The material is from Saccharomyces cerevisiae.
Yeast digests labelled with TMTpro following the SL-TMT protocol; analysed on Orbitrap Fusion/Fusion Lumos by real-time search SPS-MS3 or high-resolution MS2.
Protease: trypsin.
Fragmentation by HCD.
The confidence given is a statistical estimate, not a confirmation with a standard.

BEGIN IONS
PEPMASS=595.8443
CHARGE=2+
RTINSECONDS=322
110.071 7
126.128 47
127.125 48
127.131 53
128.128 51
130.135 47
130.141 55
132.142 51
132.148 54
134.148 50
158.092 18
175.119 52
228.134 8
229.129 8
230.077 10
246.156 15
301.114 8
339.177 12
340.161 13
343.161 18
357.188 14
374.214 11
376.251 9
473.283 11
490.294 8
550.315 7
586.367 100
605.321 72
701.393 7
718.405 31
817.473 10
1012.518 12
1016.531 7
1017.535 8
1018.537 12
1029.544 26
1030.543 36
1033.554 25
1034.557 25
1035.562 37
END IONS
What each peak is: 175.119 is y_1+, 246.156 is y_2+, 374.214 is y_3+, 473.283 is y_4+, 586.367 is y_5+, 701.393 is y_6+, 376.251 is b_1+, 490.294 is b_2+, 605.321 is b_3+, 718.405 is b_4+, 817.473 is b_5+, 158.092 is y_1-NH3+, 229.129 is y_2-NH3+, 357.188 is y_3-NH3+, 343.161 is int(NDL)
Top hit: [iTRAQ8plex]-ANDLVQAR (99%)
Calculated mass: 1189.6722 Da | Backbone bonds with an ion: 7 of 7